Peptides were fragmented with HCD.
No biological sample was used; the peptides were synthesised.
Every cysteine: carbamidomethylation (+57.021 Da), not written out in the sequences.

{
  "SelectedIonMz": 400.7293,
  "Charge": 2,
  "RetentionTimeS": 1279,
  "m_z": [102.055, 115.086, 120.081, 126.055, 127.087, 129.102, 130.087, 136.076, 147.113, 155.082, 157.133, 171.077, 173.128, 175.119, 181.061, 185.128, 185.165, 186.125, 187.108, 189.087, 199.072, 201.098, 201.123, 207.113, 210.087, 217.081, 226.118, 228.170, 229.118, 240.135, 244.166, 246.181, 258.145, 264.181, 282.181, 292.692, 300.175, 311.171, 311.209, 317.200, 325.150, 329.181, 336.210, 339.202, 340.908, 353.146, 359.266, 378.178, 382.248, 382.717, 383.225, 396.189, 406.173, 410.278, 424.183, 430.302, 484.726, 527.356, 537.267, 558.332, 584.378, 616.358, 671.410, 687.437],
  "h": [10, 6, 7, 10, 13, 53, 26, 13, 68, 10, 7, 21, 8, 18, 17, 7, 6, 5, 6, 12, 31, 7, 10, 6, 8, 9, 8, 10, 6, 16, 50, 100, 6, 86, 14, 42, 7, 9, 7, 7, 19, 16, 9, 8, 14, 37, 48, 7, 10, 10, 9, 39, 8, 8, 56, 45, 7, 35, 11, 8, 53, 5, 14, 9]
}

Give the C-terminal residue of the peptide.
K = lysine.

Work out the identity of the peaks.
ion	m/z
y1	147.113
y2	246.181
y3	359.266
y4	430.302
y5	527.356
y5++	264.181
y6	584.378
y6++	292.692
y7	671.410
y7++	336.210
b2	217.081
y1-H2O	129.102
y1-NH3	130.087
y2-H2O	228.170
b2-H2O	199.072
b4-H2O	353.146
b5-H2O	424.183
b6-H2O	537.267
a1	102.055
a2	189.087
internal GP-CO	127.087
internal GP	155.082
internal AL-CO	157.133
internal AL	185.128
internal GPA	226.118
internal PAL	282.181
internal GPAL	339.202

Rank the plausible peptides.
ESGPALVK
Posterior probability: 0.99

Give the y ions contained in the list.
y1, y2, y3, y4, y5, y6 and y7.

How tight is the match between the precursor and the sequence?
Calculated m/z 400.7293 implies an error of +0.1 ppm.

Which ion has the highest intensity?
m/z 246.181: y2, the last 2 residues (VK), charge 1+.